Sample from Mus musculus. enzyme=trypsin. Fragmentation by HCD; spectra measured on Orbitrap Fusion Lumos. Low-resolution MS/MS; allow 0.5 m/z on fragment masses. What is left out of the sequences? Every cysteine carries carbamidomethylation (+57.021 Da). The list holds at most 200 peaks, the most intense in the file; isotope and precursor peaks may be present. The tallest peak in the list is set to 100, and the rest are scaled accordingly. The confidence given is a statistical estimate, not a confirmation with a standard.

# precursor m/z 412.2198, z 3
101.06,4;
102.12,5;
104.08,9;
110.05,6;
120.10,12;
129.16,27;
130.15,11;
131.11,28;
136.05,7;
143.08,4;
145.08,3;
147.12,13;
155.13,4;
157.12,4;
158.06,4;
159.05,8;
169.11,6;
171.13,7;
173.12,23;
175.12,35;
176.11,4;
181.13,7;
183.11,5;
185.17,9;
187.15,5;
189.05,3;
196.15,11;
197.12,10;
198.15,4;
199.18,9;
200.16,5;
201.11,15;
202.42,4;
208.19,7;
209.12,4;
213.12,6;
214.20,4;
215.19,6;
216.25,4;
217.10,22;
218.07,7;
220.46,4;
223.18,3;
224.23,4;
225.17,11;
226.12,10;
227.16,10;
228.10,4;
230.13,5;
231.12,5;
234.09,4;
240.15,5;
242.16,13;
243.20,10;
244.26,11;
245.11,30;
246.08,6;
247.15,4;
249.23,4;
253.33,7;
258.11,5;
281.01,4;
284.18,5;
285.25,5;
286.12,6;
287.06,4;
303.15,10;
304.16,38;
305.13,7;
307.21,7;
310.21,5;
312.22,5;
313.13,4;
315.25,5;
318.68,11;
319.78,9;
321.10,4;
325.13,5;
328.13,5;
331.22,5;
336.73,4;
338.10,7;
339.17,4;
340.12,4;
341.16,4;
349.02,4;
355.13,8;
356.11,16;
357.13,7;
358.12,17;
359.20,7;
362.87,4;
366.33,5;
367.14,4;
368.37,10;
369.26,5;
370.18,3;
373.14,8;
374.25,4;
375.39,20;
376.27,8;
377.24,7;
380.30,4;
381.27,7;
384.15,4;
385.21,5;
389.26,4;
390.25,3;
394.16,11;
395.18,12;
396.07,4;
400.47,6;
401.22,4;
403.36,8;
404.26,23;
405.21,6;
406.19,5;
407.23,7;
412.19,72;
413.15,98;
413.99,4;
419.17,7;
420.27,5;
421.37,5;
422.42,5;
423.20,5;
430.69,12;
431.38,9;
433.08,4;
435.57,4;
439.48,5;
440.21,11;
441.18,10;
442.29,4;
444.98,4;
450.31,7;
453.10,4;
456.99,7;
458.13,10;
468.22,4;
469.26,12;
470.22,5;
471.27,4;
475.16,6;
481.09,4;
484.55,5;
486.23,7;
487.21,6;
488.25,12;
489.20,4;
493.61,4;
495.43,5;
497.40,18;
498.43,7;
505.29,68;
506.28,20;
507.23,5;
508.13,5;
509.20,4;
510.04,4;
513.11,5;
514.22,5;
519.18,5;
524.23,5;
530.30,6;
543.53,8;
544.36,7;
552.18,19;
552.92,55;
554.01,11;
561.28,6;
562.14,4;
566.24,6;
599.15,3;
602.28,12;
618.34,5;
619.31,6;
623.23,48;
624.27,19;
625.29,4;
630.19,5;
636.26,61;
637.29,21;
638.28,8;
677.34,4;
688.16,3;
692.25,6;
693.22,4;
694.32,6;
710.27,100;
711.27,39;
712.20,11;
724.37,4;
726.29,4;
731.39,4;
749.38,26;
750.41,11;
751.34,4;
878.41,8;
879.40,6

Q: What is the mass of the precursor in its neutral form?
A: By the relation M = (m/z − 1.00728) × 3, M is 1233.638 Da.

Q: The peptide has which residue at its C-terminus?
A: R = arginine.

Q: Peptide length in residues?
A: Its length is 10 residues.

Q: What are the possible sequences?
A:
1) LQDELMTTKR: secure, 99%

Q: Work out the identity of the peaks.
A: 104.08 = Imm-M, 175.12 = y1, 242.16 = b2, 303.15 = y2, 318.68 = y5++, 375.39 = y6++, 404.26 = y3, 405.21 = y3 iso1, 440.21 = y7++, 486.23 = b4, 488.25 = y4-NH3 or y8-H2O++, 497.40 = y8++, 505.29 = y4, 506.28 = y4 iso1, 636.26 = y5, 637.29 = y5 iso1, 749.38 = y6, 750.41 = y6 iso1, 878.41 = y7

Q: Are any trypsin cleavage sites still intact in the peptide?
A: 1, located after K9.

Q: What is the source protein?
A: Protein phosphatase 1 regulatory subunit 21 (Ppp1r21, Q3TDD9), residues 727 to 736.

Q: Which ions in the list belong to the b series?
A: b2 and b4.